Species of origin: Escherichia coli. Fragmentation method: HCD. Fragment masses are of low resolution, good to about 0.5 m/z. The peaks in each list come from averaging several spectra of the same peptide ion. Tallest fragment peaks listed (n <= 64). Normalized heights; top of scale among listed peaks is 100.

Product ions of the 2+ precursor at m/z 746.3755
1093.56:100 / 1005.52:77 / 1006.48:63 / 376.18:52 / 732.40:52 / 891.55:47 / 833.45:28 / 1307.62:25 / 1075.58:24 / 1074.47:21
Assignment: ALNTSDGTVAWQTK
How sure: fairly confident, 90%
Alternatives: none close
Modified residues: none
Calculated monoisotopic mass: 1490.7365 Da
Explained intensity: 57%
From protein: Outer membrane protein assembly factor BamB (bamB, P77774)
Protein positions: 133-146
Organism: Escherichia coli
Interpreted peaks: y3 376.18, y6 732.40, y7 833.45, y9 1005.52, y10-18 1074.47, y10-17 1075.58, y12 1307.62